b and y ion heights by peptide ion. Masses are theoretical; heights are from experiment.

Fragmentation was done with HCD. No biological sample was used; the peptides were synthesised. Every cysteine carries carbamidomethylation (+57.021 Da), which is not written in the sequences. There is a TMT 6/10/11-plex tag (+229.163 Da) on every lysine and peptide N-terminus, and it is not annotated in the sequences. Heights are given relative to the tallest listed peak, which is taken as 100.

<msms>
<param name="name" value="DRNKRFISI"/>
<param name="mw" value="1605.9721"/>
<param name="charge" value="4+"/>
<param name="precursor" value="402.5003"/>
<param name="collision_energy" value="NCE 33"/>
<peaks>
  <peak peak_mz="132.102" I="69" assignment="y1"/>
  <peak peak_mz="219.134" I="71" assignment="y2"/>
  <peak peak_mz="251.153" I="46" assignment="b2²⁺"/>
  <peak peak_mz="308.174" I="14" assignment="b3²⁺"/>
  <peak peak_mz="324.871" I="17" assignment="b4³⁺"/>
  <peak peak_mz="345.197" I="80" assignment="b1"/>
  <peak peak_mz="376.905" I="37" assignment="b5³⁺"/>
  <peak peak_mz="421.601" I="100" assignment="y8³⁺"/>
  <peak peak_mz="425.928" I="49" assignment="b6³⁺"/>
  <peak peak_mz="463.622" I="29" assignment="b7³⁺"/>
  <peak peak_mz="479.286" I="26" assignment="y4"/>
  <peak peak_mz="492.633" I="54" assignment="b8³⁺"/>
  <peak peak_mz="496.826" I="17" assignment="y6²⁺"/>
  <peak peak_mz="553.848" I="37" assignment="y7²⁺"/>
  <peak peak_mz="638.388" I="11" assignment="b6²⁺"/>
</peaks>
</msms>

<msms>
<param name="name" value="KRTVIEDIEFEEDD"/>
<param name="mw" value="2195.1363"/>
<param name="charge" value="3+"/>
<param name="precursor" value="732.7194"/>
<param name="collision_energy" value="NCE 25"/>
<peaks>
  <peak peak_mz="134.045" I="10" assignment="y1"/>
  <peak peak_mz="249.072" I="35" assignment="y2"/>
  <peak peak_mz="378.114" I="11" assignment="y3"/>
  <peak peak_mz="507.157" I="5" assignment="y4"/>
  <peak peak_mz="593.390" I="4" assignment="b6²⁺"/>
  <peak peak_mz="650.903" I="36" assignment="b7²⁺"/>
  <peak peak_mz="654.225" I="7" assignment="y5"/>
  <peak peak_mz="707.445" I="19" assignment="b8²⁺"/>
  <peak peak_mz="771.966" I="100" assignment="b9²⁺"/>
  <peak peak_mz="845.501" I="55" assignment="b10²⁺"/>
  <peak peak_mz="910.022" I="82" assignment="b11²⁺"/>
  <peak peak_mz="974.543" I="58" assignment="b12²⁺"/>
  <peak peak_mz="1032.057" I="5" assignment="b13²⁺"/>
</peaks>
</msms>

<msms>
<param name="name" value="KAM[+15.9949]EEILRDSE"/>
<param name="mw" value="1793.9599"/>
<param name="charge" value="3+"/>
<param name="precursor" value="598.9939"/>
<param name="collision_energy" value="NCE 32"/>
<peaks>
  <peak peak_mz="148.060" I="45" assignment="y1"/>
  <peak peak_mz="235.092" I="34" assignment="y2"/>
  <peak peak_mz="294.218" I="61" assignment="b1²⁺"/>
  <peak peak_mz="329.736" I="63" assignment="b2²⁺"/>
  <peak peak_mz="350.119" I="5" assignment="y3"/>
  <peak peak_mz="403.254" I="24" assignment="b3²⁺"/>
  <peak peak_mz="467.775" I="26" assignment="b4²⁺"/>
  <peak peak_mz="506.221" I="11" assignment="y4"/>
  <peak peak_mz="532.297" I="100" assignment="b5²⁺"/>
  <peak peak_mz="587.428" I="11" assignment="b1"/>
  <peak peak_mz="588.839" I="97" assignment="b6²⁺"/>
  <peak peak_mz="619.305" I="29" assignment="y5"/>
  <peak peak_mz="645.381" I="50" assignment="b7²⁺"/>
  <peak peak_mz="732.389" I="47" assignment="y6"/>
  <peak peak_mz="861.431" I="34" assignment="y7"/>
  <peak peak_mz="990.474" I="29" assignment="y8"/>
</peaks>
</msms>

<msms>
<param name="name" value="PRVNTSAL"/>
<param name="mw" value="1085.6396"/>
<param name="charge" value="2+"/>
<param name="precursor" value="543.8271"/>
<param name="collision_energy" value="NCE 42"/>
<peaks>
  <peak peak_mz="132.102" I="77" assignment="y1"/>
  <peak peak_mz="203.139" I="45" assignment="y2"/>
  <peak peak_mz="290.171" I="3" assignment="y3"/>
  <peak peak_mz="348.721" I="26" assignment="b4²⁺"/>
  <peak peak_mz="399.245" I="33" assignment="b5²⁺"/>
  <peak peak_mz="442.761" I="100" assignment="b6²⁺"/>
  <peak peak_mz="478.280" I="32" assignment="b7²⁺"/>
  <peak peak_mz="483.324" I="10" assignment="b2"/>
  <peak peak_mz="582.393" I="4" assignment="b3"/>
  <peak peak_mz="696.435" I="12" assignment="b4"/>
  <peak peak_mz="797.483" I="11" assignment="b5"/>
  <peak peak_mz="884.515" I="23" assignment="b6"/>
  <peak peak_mz="955.552" I="7" assignment="b7"/>
</peaks>
</msms>